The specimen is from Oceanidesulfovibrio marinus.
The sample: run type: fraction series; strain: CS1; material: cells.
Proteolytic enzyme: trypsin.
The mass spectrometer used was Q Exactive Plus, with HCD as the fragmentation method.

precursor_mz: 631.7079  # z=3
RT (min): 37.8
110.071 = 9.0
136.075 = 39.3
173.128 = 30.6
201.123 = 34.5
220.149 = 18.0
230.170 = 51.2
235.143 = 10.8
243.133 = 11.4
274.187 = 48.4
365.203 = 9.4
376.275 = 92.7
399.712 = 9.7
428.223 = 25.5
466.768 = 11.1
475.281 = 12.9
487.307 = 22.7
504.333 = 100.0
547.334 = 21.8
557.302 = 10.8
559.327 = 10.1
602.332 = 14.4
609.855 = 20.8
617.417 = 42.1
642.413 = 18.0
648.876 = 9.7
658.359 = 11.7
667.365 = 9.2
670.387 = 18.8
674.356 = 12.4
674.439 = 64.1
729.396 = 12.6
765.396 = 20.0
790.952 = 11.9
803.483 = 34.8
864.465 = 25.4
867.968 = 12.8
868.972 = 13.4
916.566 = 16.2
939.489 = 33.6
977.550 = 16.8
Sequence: VYK[TMT6plex]EDILEGLQK[TMT6plex] (0.99)
Chemical formula: C81[13C]8H147N17[15N]2O25
Calculated mass: 1892.1025 Da
Mass error: -0.3 ppm
Explained intensity: 56%
Cleavages seen: 7 of 11
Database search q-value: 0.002
Order taken from the database: V1-D5
Fragment annotation: imm. Y = 136.075, intact tag = 230.170, a2 = 235.143, internal LE = 243.133, y1 = 376.275, y2-17 = 487.307, y2 = 504.333, internal K[TMT6plex]ED = 602.332, y3 = 617.417, y4 = 674.439, internal YK[TMT6plex]ED = 765.396, y5 = 803.483, b5 = 864.465, y6 = 916.566, b6 = 977.550